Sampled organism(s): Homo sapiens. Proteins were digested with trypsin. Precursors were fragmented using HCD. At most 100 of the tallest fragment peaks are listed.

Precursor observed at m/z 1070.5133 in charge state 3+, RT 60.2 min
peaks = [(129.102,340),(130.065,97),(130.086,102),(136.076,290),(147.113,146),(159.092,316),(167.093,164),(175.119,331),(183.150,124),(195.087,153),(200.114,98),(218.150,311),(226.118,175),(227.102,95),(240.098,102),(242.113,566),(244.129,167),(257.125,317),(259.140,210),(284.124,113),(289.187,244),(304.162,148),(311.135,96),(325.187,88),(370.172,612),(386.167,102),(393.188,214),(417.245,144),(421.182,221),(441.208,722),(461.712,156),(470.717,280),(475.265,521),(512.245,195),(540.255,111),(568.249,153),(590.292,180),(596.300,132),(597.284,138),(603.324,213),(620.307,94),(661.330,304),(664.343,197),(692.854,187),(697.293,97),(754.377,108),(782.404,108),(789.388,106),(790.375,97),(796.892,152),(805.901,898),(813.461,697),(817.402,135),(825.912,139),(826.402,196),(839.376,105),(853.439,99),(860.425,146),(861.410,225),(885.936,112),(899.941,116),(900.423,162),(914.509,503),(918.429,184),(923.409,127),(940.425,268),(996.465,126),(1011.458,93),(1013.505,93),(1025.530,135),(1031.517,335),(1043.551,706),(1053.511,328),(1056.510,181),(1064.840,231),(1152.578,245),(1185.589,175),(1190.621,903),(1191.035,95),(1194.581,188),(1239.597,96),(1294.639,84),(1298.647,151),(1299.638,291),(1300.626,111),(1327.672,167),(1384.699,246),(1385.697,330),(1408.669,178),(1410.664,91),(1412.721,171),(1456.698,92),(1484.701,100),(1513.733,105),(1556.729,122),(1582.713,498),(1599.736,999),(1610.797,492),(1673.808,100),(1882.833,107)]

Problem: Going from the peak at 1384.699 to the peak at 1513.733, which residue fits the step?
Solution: That is a gap of 129.034, so it matches glutamate (E) (residue mass 129.043).

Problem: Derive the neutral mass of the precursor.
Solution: 3208.518 Da, where the mass equals 3 times (m/z − 1.00728).

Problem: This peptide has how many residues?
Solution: 28 residues.

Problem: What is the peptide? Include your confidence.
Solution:
1. [+43.0058]-RFSFSGNTLVSSSADPEGHFETPIWIER - 99%

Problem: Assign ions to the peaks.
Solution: [(159.092, "imm W"), (167.093, "internal GH-CO"), (175.119, "y(1)+"), (195.087, "internal GH"), (200.114, "b(1)+"), (227.102, "internal PE"), (284.124, "internal ADP"), (304.162, "y(2)+"), (417.245, "y(3)+"), (421.182, "internal PEGH"), (461.712, "b(8)-H2O++"), (470.717, "b(8)++"), (568.249, "internal PEGHF"), (603.324, "y(4)+"), (620.307, "b(11)++"), (664.343, "y(10)++"), (692.854, "y(11)++"), (697.293, "internal PEGHFE"), (796.892, "y(13)-H2O++"), (805.901, "y(13)++"), (813.461, "y(6)+"), (839.376, "b(7)+"), (914.509, "y(7)+"), (940.425, "b(8)+"), (1043.551, "y(8)+"), (1053.511, "b(9)+"), (1064.840, "precursor-NH3+++"), (1152.578, "b(10)+"), (1190.621, "y(9)+"), (1327.672, "y(10)+"), (1384.699, "y(11)+"), (1385.697, "y(11)+ M+1"), (1484.701, "b(14)+"), (1513.733, "y(12)+"), (1582.713, "b(15)-NH3+"), (1599.736, "b(15)+"), (1610.797, "y(13)+")]

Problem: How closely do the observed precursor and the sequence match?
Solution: m/z calculated: 1070.5144. Resulting error: -1.0 ppm.

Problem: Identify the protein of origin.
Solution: Neutral alpha-glucosidase AB (GANAB, Q14697), residues 864 to 891.

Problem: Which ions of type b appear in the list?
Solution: b1, b7, b8, b9, b10, b11, b14 and b15.

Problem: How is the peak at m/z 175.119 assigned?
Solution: m/z 175.119 is y(1)+: the last residue (R), charge 1+.